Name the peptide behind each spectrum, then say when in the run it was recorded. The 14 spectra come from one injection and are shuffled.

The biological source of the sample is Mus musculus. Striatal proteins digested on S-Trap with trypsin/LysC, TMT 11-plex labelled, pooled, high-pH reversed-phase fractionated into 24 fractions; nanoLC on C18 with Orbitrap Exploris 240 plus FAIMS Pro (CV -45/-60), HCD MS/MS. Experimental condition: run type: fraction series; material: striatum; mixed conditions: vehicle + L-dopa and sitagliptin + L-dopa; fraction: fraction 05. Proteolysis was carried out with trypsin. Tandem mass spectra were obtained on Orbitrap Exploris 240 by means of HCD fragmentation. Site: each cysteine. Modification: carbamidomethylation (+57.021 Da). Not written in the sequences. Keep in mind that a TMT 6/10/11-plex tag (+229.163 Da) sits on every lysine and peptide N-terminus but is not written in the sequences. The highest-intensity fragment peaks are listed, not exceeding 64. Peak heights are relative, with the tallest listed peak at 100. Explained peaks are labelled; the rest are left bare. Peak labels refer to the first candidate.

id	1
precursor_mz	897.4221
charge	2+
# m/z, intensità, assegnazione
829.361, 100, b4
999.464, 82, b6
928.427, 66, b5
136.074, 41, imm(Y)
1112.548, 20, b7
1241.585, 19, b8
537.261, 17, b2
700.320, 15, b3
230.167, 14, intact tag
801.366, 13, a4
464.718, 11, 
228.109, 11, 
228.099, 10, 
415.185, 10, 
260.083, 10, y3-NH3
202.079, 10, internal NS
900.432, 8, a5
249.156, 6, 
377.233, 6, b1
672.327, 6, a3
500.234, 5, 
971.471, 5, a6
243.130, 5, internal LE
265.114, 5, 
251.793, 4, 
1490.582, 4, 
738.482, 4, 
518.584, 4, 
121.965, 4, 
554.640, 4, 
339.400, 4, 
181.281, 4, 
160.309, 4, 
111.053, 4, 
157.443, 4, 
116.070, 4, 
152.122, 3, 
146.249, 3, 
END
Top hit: FCYEVALEYLNSG (near certain, 99%)
tR = 117.0 min

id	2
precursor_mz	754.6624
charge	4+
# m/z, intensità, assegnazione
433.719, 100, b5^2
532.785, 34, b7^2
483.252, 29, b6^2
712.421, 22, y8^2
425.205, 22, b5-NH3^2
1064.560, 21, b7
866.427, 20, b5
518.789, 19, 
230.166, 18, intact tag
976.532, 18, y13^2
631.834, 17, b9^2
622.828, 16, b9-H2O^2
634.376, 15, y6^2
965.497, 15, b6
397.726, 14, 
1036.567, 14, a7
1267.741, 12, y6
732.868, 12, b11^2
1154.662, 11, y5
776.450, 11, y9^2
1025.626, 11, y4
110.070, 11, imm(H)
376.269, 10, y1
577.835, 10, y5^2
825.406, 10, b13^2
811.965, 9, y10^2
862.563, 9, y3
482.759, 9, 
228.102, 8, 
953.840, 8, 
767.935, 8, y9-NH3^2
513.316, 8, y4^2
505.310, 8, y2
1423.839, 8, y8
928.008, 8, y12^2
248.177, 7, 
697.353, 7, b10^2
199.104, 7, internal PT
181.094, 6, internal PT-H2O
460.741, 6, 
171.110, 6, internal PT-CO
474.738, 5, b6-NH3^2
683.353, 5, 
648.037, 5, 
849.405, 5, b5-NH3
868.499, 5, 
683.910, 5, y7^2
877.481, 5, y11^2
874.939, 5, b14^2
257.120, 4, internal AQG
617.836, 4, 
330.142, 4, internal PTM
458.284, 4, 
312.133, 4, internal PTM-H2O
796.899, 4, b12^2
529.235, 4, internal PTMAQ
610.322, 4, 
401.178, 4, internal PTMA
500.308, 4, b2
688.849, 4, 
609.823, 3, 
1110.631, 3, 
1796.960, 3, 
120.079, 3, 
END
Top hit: NRHNDVVPTMAQGVIEYKEK (near certain, 99%)
tR = 54.2 min

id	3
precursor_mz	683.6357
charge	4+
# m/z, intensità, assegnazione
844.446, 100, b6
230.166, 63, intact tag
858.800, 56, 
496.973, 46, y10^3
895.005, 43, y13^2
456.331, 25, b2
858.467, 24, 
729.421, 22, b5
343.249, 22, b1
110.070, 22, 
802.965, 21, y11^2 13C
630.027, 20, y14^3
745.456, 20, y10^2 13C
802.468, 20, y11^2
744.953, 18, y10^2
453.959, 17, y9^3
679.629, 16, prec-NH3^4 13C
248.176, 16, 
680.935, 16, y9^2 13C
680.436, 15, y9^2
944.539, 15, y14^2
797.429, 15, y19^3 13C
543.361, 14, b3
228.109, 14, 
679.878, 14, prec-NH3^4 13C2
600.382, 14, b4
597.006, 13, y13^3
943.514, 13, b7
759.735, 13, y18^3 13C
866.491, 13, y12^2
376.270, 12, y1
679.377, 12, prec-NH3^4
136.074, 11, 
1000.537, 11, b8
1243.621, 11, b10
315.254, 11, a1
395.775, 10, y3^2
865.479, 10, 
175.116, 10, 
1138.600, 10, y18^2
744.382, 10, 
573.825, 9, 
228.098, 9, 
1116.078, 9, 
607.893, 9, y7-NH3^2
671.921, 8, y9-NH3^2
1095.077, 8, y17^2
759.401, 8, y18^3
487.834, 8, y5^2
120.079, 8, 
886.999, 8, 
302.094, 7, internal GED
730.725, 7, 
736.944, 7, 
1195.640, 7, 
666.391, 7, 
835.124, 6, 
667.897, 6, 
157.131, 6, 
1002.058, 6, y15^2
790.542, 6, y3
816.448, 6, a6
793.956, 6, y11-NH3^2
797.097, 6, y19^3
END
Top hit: LLSGEDVGQDEGATRALGKK (near certain, 99%)
tR = 55.8 min

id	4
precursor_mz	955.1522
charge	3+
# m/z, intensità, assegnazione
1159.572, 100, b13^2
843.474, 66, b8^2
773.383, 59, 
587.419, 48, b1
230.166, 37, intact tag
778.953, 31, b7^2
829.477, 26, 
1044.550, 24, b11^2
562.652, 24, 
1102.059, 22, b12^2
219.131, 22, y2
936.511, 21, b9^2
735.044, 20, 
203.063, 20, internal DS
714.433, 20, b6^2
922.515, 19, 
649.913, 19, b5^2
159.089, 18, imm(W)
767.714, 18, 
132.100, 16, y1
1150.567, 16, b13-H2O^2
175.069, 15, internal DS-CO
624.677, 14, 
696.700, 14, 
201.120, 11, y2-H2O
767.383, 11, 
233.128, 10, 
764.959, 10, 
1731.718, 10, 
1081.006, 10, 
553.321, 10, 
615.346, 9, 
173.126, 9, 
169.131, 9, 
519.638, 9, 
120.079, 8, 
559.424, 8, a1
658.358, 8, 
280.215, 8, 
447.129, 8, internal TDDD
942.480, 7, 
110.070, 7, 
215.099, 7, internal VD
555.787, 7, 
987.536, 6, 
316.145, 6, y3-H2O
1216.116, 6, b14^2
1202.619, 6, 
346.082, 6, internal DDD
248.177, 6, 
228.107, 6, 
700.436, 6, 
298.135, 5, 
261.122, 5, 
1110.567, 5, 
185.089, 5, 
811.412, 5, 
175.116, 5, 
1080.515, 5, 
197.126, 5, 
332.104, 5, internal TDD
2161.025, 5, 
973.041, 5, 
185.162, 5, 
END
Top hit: KPKQEEEEWTDDDLVDSL (near certain, 99%)
tR = 75.5 min

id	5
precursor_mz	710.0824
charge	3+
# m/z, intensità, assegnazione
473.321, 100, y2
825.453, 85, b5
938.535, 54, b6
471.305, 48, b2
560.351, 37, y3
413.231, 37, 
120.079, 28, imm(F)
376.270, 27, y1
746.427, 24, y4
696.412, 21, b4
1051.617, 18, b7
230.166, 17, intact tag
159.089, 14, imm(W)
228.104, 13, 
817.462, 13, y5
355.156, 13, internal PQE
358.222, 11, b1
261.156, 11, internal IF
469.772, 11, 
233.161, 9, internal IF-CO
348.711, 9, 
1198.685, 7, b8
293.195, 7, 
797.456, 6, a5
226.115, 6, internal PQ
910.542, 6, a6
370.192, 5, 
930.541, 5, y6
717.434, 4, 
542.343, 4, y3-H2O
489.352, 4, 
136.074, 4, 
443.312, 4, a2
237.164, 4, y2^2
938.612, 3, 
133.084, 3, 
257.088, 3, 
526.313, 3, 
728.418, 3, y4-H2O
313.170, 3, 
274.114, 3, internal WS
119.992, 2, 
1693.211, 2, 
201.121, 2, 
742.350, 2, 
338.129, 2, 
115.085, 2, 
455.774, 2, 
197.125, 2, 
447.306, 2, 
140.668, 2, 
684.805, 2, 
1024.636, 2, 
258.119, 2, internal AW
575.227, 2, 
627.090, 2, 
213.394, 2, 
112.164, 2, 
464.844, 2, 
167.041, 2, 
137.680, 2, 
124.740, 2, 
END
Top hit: QLPQEIIFLAWSPK (near certain, 99%)
tR = 116.3 min

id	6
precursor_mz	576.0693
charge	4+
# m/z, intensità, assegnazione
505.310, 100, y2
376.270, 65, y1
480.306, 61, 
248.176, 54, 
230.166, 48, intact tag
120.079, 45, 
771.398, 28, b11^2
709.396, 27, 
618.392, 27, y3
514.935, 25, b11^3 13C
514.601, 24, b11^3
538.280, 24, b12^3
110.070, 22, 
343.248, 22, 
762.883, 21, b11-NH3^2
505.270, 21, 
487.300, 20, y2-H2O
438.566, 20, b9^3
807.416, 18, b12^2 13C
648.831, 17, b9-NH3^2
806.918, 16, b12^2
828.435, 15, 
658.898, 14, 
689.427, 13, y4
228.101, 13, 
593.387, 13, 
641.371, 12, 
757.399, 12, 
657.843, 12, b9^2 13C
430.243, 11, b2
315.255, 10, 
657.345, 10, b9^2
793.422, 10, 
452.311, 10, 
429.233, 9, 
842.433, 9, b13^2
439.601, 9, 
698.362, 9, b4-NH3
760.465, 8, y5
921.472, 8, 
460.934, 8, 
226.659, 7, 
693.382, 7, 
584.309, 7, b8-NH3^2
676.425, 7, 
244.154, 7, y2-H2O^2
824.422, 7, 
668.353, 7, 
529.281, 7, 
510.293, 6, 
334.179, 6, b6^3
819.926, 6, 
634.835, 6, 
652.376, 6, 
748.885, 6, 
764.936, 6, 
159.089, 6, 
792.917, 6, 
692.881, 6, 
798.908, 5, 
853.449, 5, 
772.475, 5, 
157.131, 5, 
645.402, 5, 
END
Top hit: AEERERLAEVEAALEK (near certain, 99%)
tR = 62.0 min

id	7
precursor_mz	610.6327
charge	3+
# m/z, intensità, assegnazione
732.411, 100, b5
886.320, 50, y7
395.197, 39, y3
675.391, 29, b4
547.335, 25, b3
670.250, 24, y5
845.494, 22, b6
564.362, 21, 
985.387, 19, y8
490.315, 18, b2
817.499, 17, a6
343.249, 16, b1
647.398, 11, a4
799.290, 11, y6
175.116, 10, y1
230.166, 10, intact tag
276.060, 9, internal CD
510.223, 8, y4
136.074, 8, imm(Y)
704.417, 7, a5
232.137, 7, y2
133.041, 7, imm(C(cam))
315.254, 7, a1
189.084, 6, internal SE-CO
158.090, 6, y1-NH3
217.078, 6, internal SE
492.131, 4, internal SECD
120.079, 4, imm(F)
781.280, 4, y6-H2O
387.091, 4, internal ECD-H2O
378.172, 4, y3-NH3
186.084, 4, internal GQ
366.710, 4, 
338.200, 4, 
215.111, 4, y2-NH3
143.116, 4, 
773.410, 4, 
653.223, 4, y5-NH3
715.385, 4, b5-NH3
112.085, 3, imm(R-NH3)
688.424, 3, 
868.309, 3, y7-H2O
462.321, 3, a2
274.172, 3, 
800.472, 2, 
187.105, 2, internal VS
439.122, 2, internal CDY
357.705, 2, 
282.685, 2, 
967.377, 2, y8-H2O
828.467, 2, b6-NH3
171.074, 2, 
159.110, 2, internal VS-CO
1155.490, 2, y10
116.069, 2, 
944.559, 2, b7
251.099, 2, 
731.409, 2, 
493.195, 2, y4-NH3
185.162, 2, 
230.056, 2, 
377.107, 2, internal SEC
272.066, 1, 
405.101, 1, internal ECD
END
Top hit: LFGQGLVSECDYGR (near certain, 99%)
tR = 76.0 min

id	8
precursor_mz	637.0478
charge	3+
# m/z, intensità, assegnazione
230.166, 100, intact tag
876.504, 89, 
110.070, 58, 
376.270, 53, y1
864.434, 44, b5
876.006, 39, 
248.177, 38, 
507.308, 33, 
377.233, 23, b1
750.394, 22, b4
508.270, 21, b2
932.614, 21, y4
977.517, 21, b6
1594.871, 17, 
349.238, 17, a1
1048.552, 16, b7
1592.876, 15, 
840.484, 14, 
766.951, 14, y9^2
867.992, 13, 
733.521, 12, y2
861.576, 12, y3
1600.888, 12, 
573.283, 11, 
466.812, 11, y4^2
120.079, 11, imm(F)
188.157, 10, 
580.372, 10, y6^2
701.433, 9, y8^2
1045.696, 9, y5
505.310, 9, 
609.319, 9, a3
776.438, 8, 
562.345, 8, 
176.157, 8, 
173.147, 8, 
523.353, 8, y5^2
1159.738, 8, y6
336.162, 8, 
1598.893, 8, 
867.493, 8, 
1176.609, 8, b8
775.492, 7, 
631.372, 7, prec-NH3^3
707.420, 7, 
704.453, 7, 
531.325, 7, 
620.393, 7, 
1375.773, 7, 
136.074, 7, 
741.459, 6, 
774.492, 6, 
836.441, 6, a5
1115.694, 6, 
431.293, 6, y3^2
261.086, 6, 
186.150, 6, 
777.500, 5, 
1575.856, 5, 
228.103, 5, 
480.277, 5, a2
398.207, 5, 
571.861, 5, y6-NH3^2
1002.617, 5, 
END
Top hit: FMELNLAQKK (near certain, 99%)
tR = 68.7 min

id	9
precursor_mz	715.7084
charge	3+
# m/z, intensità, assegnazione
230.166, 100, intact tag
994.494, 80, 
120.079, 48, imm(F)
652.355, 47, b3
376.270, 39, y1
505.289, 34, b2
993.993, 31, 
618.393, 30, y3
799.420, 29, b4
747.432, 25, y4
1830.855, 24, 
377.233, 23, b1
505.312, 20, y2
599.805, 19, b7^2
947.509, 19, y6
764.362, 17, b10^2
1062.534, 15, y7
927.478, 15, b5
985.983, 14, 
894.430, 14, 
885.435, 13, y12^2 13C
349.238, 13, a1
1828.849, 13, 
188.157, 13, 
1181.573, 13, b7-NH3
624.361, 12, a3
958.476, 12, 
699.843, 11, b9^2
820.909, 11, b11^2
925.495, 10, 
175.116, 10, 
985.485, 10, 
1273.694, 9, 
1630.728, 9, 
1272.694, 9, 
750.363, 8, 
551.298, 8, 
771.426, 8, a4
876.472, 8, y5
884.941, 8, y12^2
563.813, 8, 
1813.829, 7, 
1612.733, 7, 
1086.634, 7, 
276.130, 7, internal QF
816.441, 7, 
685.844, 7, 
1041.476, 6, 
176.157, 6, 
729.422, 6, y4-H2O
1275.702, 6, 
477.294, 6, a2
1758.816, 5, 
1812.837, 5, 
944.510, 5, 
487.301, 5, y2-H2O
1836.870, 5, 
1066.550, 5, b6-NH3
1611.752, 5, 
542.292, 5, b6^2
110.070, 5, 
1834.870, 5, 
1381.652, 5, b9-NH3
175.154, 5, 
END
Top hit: FQFFQRDAEELEK (near certain, 99%)
tR = 74.7 min

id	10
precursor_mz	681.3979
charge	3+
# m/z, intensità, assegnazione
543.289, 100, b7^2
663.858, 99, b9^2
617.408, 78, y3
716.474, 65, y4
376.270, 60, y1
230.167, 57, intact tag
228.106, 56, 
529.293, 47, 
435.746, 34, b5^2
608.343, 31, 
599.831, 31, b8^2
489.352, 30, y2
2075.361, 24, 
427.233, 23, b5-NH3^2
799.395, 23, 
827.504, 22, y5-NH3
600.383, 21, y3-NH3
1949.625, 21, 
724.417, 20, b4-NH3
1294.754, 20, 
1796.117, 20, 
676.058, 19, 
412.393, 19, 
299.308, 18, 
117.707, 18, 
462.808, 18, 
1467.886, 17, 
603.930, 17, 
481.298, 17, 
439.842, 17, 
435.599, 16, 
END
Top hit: QRQVESQLQVQLK (near certain, 99%)
tR = 47.0 min

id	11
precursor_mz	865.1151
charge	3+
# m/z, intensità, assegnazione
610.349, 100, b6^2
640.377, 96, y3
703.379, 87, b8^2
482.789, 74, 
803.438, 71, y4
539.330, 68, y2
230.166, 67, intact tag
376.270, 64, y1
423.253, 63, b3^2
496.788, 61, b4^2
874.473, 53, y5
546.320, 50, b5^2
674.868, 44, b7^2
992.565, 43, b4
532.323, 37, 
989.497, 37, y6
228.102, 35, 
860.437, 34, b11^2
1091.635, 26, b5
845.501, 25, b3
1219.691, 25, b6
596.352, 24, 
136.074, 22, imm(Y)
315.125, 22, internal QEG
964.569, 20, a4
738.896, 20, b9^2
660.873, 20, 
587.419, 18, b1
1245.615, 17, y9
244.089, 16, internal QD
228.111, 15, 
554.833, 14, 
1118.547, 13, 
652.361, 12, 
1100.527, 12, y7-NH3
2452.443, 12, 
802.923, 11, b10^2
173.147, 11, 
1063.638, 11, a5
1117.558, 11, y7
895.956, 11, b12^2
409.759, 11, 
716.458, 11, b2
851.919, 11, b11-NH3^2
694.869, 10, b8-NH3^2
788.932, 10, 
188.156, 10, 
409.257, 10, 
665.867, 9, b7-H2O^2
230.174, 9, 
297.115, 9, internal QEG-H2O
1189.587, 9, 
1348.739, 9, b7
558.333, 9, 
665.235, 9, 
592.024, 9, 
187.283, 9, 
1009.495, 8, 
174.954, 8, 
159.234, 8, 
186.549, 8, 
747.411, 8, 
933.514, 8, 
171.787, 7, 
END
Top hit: KEEFVQEGAQDAYTYK (near certain, 99%)
tR = 59.4 min

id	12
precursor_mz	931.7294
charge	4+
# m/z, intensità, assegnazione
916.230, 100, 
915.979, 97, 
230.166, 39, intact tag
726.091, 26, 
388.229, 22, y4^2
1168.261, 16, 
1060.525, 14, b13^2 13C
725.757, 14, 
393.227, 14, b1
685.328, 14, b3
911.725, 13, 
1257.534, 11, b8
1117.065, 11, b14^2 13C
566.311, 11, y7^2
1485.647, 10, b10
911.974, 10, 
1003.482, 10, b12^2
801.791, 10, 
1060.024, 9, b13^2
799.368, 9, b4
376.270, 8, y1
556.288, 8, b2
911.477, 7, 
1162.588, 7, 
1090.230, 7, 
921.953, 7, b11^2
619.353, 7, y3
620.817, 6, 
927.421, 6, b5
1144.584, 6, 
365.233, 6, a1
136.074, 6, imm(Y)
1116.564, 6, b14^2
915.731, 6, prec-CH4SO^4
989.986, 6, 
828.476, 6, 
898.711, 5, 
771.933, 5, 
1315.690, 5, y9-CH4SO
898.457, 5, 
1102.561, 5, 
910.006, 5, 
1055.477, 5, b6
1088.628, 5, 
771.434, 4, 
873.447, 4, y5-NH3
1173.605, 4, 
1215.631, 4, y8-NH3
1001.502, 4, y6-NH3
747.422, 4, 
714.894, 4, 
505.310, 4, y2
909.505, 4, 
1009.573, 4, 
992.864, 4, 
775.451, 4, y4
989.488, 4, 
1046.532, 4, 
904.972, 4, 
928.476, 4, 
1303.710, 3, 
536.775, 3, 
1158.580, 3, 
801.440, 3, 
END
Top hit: YYENQQSDLDKYIILM(ox)TLQDRNEK (near certain, 99%)
tR = 85.9 min

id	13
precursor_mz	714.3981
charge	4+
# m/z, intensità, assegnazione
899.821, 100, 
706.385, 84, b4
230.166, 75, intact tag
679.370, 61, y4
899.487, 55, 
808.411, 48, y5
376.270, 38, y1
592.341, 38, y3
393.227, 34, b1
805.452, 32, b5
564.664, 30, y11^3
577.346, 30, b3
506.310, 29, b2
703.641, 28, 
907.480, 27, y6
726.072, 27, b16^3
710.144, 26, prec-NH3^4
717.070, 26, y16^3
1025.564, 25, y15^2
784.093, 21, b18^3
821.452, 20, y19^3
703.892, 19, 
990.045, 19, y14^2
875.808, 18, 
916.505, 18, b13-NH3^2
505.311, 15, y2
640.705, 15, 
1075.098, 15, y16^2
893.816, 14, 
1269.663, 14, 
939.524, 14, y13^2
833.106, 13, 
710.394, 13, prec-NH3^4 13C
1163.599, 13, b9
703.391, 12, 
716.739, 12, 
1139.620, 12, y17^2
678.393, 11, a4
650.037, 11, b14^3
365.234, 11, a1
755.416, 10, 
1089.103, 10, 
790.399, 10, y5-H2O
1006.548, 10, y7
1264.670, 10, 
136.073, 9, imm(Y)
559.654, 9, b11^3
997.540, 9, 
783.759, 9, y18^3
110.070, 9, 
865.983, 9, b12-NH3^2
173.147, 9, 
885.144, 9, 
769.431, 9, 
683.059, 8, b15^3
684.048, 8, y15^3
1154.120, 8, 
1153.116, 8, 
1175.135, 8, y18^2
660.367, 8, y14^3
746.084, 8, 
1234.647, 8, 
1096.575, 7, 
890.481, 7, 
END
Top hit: YLAEVATGEKRATVVESSEK (near certain, 99%)
tR = 55.1 min

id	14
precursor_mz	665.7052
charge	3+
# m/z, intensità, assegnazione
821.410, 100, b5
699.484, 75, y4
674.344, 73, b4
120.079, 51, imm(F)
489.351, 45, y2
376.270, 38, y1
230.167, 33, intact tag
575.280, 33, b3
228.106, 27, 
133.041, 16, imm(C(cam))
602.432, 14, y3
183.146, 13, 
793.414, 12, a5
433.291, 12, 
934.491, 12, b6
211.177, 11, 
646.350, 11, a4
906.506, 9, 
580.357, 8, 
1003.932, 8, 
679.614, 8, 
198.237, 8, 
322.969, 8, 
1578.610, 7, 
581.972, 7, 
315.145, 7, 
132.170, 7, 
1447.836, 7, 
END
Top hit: DTEVFICTTPLLK (near certain, 99%)
tR = 94.3 min